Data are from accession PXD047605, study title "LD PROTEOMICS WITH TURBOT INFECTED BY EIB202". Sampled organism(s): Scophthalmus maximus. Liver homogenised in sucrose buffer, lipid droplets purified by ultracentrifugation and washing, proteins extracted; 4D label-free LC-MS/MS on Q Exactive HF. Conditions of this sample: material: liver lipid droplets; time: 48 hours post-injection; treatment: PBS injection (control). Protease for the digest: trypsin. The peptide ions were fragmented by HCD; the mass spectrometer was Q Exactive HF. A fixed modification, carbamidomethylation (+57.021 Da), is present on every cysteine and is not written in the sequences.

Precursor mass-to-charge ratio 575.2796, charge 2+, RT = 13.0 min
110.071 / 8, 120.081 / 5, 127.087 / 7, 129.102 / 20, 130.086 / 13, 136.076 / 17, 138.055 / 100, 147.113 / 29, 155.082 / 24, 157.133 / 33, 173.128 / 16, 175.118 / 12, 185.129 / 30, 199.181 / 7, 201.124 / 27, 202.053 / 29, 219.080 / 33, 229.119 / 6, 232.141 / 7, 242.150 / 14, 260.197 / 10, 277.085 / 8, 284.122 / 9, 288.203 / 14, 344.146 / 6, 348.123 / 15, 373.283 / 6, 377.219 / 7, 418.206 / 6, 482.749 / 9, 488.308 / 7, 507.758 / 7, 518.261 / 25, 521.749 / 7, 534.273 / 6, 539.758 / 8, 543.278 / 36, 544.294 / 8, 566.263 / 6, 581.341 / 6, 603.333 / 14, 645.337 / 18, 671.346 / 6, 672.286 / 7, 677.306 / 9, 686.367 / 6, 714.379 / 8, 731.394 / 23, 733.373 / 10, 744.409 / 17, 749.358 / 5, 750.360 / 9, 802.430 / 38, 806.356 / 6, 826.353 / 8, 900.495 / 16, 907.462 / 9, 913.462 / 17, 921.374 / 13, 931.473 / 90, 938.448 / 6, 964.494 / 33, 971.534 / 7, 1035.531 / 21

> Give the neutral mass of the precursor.
1148.545 Da. Working: subtract the proton mass 1.00728 from the m/z, then multiply by 2.

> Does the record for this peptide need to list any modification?
Yes, it bears oxidation on M2.

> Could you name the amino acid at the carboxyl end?
K, lysine.

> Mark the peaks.
147.11 y1+
260.20 y2+
373.28 y3+
488.31 y4+
603.33 y5+
731.39 y6+
802.43 y7+
931.47 y8+
539.76 y9++
219.08 b2+
348.12 b3+
129.10 y1-H2O+
130.09 y1-NH3+
913.46 y8-H2O+
507.76 y9-CH4SO++
155.08 b2-CH4SO+
284.12 b3-CH4SO+
826.35 b8-CH4SO+
543.28 parent-CH4SO++
344.15 internal DDL

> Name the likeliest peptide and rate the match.
  AM[Oxidation]EAQDDLIK: confident, 99%

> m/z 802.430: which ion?
m/z: 802.430 | Ion: y7+ | Description: the last 7 residues (AQDDLIK), charge 1+